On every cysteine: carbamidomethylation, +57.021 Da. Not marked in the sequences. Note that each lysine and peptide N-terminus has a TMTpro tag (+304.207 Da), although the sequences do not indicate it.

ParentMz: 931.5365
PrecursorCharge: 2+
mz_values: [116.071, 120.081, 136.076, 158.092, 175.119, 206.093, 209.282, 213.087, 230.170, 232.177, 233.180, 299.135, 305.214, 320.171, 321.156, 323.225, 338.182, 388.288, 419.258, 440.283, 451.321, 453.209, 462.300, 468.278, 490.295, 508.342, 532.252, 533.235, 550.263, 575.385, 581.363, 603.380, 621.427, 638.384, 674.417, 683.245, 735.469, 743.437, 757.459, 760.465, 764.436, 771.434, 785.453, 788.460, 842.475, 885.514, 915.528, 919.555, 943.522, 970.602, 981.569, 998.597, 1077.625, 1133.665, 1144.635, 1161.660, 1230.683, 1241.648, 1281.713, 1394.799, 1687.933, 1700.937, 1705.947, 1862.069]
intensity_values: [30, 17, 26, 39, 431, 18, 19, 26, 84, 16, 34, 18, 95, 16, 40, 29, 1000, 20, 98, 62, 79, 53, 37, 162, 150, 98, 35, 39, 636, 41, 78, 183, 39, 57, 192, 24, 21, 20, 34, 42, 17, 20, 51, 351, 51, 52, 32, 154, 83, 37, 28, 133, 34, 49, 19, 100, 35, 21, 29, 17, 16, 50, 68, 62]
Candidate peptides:
1. YLGFGTPSNLGK, probability 99%
Formula: C74[13C]14H138N16[15N]4O23 | Monoisotopic mass: 1861.0595 Da | Share of listed intensity explained: 23% | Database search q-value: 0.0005 | From protein: ATP-dependent clpX-like chaperone, mitochondrial (CLPX, O76031) | Protein positions: 438-449 | Measured neutral mass: 1861.058 Da
Marked peaks:
m/z 120.081: Imm-F
m/z 136.076: Imm-Y
m/z 305.214: whole tag
m/z 440.283: a1
m/z 451.321: y1
m/z 468.278: b1
m/z 508.342: y2
m/z 581.363: b2
m/z 621.427: y3
m/z 638.384: b3
m/z 735.469: y4
m/z 757.459: a4
m/z 785.453: b4
m/z 842.475: b5
m/z 915.528: a6
m/z 919.555: y6
m/z 943.522: b6
m/z 1077.625: y8
m/z 1241.648: b9
m/z 1281.713: y10
m/z 1394.799: y11
m/z 1862.069: parent

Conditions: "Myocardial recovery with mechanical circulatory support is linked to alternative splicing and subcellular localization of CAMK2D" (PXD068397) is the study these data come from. Source species: Homo sapiens. Enzyme used for proteolysis: trypsin. The instrument was Q Exactive HF-X. Fragment peaks have been charge-reduced to 1+ wherever their charge could be determined.